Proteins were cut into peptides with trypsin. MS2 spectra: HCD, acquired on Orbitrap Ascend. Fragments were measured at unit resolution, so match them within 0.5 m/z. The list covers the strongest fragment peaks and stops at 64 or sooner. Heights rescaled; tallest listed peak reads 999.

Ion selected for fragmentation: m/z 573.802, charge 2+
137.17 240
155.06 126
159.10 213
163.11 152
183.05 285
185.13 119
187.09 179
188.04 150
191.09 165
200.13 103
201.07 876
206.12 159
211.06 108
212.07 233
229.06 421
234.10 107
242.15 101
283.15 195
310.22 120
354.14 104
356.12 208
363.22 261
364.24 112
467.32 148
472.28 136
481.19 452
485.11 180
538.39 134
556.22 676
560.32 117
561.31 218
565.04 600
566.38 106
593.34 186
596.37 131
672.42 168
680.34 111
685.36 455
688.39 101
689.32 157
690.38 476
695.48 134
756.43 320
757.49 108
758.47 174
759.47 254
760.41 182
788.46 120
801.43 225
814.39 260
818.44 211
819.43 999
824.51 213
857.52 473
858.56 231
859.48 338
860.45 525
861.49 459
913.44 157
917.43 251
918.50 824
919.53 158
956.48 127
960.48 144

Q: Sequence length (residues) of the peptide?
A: 11 residues long.

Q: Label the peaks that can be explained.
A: 137.17 = y1-H2O, 155.06 = y1, 212.07 = y2, 283.15 = y3, 354.14 = y4, 467.32 = y5, 481.19 = y9^2+, 538.39 = y10^2+, 565.04 = precursor-H2O^2+, 566.38 = y6, 680.34 = b6, 695.48 = y7, 824.51 = y8, 917.43 = b9-H2O

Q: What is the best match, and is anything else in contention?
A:
1. ANHEEVLAAGK(+8) (99%)

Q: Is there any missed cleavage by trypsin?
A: No, none.

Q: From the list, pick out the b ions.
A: b6.